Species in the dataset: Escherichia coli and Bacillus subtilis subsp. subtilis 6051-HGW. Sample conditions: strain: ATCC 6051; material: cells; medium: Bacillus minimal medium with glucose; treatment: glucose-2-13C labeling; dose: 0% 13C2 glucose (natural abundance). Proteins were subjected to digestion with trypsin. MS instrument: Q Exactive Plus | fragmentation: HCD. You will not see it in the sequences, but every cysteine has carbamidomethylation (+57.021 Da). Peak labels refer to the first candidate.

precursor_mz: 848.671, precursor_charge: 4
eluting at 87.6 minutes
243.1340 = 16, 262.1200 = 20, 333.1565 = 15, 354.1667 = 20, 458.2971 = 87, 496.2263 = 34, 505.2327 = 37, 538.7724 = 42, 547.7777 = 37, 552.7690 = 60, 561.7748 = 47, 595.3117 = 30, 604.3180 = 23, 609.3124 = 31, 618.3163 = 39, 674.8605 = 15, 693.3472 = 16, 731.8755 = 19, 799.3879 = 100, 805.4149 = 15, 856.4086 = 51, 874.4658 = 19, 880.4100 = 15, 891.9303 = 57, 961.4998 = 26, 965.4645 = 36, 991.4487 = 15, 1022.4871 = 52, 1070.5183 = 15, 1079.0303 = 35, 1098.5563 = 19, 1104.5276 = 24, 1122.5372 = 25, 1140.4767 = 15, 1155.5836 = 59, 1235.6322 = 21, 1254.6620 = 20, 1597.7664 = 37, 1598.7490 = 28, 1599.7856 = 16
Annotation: {"y4": 458.2971, "y8": 874.4658, "y9 +S": 961.4998, "y10 +H": 1098.5563, "y11 +G": 1155.5836, "y12 +V": 1254.6620, "y13++ +M": 693.3472, "y15 +PD": 1597.7664, "y15++": 799.3879, "y16++ +N": 856.4086, "y17++ +A": 891.9303, "y18++ +F": 965.4645, "y19++ +N": 1022.4871, "y20++ +L": 1079.0303, "b2 +EI": 243.1340, "b9++": 505.2327, "b10 +I": 1122.5372, "b10++": 561.7748, "b11 +I": 1235.6322, "b11++": 618.3163, "b12++ +L": 674.8605, "b13++ +N": 731.8755, "b14++ +F": 805.4149, "y20-NH3++": 1070.5183, "b3-H2O": 354.1667, "b9-H2O": 991.4487, "b9-H2O++": 496.2263, "b10-H2O": 1104.5276, "b10-H2O++": 552.7690, "b11-H2O++": 609.3124, "int. NF": 262.1200, "int. NFA": 333.1565}
Sequence: EIEADKHDAIILNFANPDMVGHSGMVEPTIK - 99%
Modified residues: none | Monoisotopic mass: 3390.6588 Da | Intensity explained: 84% | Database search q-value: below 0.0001 | From protein: 2,3-bisphosphoglycerate-independent phosphoglycerate mutase (gpmI, P39773) | Protein positions: 386-416 | Taxon: Bacillus subtilis | Neutral mass: 3390.655 Da